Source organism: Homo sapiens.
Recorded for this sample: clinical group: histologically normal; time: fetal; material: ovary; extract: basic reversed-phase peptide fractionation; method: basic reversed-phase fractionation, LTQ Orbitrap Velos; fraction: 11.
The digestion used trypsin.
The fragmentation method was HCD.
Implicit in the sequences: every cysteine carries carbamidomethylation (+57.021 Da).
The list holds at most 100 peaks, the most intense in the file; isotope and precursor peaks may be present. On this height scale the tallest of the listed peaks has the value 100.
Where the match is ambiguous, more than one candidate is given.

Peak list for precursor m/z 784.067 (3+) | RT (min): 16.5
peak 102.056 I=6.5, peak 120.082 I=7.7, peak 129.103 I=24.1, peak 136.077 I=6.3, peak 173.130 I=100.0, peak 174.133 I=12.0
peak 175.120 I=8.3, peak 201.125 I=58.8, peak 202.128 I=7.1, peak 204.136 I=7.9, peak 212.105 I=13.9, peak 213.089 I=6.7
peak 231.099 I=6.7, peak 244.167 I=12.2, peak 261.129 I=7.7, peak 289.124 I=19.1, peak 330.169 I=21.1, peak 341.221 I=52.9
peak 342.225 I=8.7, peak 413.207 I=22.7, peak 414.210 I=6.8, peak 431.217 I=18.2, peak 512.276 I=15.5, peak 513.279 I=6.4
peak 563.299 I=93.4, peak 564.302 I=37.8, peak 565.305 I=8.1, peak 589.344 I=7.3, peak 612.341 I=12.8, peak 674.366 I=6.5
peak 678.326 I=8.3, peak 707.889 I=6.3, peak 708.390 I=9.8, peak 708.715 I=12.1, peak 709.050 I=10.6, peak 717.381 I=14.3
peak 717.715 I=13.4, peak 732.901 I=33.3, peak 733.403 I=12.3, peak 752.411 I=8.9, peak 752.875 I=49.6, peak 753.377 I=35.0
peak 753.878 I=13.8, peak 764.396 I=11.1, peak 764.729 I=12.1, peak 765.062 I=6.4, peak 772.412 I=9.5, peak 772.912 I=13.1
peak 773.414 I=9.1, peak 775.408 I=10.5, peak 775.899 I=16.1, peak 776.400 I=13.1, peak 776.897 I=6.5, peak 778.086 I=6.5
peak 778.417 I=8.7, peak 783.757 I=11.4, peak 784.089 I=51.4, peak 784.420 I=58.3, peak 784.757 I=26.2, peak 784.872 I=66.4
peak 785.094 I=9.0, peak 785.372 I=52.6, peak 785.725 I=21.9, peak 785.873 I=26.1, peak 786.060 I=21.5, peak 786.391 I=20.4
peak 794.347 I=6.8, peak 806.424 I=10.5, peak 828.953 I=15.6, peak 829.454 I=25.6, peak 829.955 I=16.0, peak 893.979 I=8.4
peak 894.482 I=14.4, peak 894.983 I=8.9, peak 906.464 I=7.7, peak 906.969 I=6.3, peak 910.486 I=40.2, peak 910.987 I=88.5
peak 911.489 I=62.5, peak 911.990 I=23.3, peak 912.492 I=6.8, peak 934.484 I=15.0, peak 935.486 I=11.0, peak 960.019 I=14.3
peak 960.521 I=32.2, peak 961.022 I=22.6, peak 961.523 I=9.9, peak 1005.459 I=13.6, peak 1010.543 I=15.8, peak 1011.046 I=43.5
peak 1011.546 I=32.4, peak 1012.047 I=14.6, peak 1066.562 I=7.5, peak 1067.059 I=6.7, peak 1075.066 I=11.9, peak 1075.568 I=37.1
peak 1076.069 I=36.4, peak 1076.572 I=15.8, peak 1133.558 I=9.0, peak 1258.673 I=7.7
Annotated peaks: 175.120 -> y1 +R | 563.299 -> y4 +PQY | 678.326 -> y5 +D | 934.484 -> y7 +QK | 1258.673 -> y10 +NPL | 707.889 -> y11^2 +R | 828.953 -> y13^2 +LE | 910.486 -> y14^2 +Y | 960.019 -> y15^2 +V | 1010.543 -> y16^2 +T | 1075.066 -> y17^2 +E | 201.125 -> b2 +SL | 330.169 -> b3 +E | 431.217 -> b4 +T | 708.390 -> b12^2 | 772.412 -> b13^2 +Q | 893.979 -> b15^2 +KD | 1066.562 -> y17-NH3^2 | 413.207 -> b4-H2O | 512.276 -> b5-H2O | 173.130 -> a2 | 783.757 -> precursor^3 | 513.279 -> internal LERN | 102.056 -> immonium E | 136.077 -> immonium Y | 174.133 -> a2+i | 202.128 -> b2+i | 414.210 -> b4-H2O+i | 564.302 -> y4+i | 565.305 -> y4+2i | 772.912 -> b13^2+i | 773.414 -> b13^2+2i | 784.089 -> precursor^3+i | 784.420 -> precursor^3+2i | 784.757 -> precursor^3+3i | 829.454 -> y13^2+i | 829.955 -> y13^2+2i | 894.482 -> b15^2+i | 894.983 -> b15^2+2i | 910.987 -> y14^2+i | 911.489 -> y14^2+2i | 911.990 -> y14^2+3i | 935.486 -> y7+i | 960.521 -> y15^2+i | 961.022 -> y15^2+2i | 961.523 -> y15^2+3i | 1011.046 -> y16^2+i | 1011.546 -> y16^2+2i | 1012.047 -> y16^2+3i | 1067.059 -> y17-NH3^2+i | 1075.568 -> y17^2+i | 1076.069 -> y17^2+2i | 1076.572 -> y17^2+3i
Call: SLETVYLERNPLQKDPQYR selected as M+1
Match confidence: good, 90%
Modifications: none | Calculated mass: 2348.2125 Da | Bond coverage: 12 of 18 | Protein match: Protein phosphatase 1 regulatory subunit 7 (PPP1R7, Q15435) | Taxon: Homo sapiens | Residues whose order the peaks leave open: S1-L2, L7-E8, N10-L12, P16-Y18